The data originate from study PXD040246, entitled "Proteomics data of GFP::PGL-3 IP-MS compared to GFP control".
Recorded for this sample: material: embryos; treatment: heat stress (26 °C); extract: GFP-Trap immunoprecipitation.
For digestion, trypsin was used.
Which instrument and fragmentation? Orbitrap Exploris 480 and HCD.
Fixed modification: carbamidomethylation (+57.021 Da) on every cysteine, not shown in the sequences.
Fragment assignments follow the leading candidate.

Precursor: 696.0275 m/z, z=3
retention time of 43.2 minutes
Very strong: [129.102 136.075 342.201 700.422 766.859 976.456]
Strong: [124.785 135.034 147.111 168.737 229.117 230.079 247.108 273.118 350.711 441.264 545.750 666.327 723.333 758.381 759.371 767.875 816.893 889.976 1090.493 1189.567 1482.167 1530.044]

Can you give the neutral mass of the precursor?
By the relation M = (m/z − 1.00728) × 3, M is 2085.061 Da.

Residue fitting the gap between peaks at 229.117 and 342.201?
Peak-to-peak difference 113.084; matches leucine or isoleucine (L/I), residue mass 113.084.

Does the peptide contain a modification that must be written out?
Yes. Modification list: oxidation on M18.

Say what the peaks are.
y1 +K at 147.111, y8 at 976.456, y9 +N at 1090.493, y9++ at 545.750, y10 +V at 1189.567, y12++ +AA at 666.327, y13++ +N at 723.333, y14++ +S at 766.859, b2 +LD at 229.117, b3 +I at 342.201, y1-H2O at 129.102, SNA internal at 273.118, imm Y at 136.075

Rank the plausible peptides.
LDILVSNAAVNPHYGDLM[+15.9949]K (confidence 0.99)

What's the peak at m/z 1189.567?
m/z 1189.567 is labelled y10, which refers to the last 10 residues (VNPHYGDLMK), charge 1+.

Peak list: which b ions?
b2 and b3.

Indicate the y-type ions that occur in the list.
y1, y8, y9, y10, y12, y13 and y14.

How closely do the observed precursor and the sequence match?
From the calculated m/z, 696.0261, an error of +2.0 ppm follows.